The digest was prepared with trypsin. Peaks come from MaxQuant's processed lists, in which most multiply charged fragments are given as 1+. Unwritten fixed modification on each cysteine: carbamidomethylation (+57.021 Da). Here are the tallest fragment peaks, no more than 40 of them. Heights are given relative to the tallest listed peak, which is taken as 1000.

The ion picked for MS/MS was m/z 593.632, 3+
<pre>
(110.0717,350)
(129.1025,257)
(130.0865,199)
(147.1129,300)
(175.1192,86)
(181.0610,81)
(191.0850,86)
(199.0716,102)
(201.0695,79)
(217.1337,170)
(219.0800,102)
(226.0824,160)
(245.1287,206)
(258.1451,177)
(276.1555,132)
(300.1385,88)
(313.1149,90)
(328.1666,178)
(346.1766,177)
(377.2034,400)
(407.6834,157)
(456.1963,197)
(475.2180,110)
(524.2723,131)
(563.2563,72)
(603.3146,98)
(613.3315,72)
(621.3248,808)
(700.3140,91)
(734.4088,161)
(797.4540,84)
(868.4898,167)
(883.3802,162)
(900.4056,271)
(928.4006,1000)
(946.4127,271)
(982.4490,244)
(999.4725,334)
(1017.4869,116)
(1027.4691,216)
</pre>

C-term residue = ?
Lysine, K.

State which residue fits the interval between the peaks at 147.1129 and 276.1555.
For a gap of 129.0426, the match is glutamate (E), with residue mass 129.0426.

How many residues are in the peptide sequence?
15 residues.

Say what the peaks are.
147.1129,y1+
276.1555,y2+
377.2034,y3+
524.2723,y4+
621.3248,y5+
734.4088,y6+
946.4127,b8+
129.1025,y1-H2O+
130.0865,y1-NH3+
258.1451,y2-H2O+
603.3146,y5-H2O+
226.0824,b2-H2O+
313.1149,b3-H2O+
563.2563,b5-H2O+
700.3140,b6-H2O+
407.6834,b7-H2O++
928.4006,b8-H2O+
1027.4691,b9-H2O+
217.1337,PF-CO internal
245.1287,PF internal
328.1666,PFT-H2O internal
346.1766,PFT internal
475.2180,PFTE internal
110.0717,immonium H

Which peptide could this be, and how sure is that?
ENSLHHNNVLPFTEK
Conf.: 99%